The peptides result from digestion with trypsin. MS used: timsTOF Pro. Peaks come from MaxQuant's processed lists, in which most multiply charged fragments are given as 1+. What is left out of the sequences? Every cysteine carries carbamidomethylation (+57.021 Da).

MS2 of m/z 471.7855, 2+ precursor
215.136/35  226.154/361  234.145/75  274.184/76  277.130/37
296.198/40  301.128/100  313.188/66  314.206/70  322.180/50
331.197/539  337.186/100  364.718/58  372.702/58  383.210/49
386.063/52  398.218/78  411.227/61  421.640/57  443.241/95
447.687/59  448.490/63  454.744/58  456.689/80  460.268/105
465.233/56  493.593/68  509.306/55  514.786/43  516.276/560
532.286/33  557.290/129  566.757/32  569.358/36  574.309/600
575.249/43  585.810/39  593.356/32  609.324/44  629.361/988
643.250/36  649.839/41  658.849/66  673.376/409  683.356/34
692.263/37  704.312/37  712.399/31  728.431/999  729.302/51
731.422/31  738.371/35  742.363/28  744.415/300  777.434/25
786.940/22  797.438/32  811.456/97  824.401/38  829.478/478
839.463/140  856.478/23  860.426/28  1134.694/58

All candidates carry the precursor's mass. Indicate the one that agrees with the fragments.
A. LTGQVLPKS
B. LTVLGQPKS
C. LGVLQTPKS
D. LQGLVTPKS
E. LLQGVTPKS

Candidate B.

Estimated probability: 0.99
Ions assigned: 215.136 (b2) | 226.154 (internal PK) | 234.145 (y2) | 296.198 (b3-H2O) | 313.188 (y3-H2O) | 314.206 (b3) | 331.197 (y3) | 364.718 (y7++) | 516.276 (y5) | 629.361 (y6) | 728.431 (y7) | 829.478 (y8)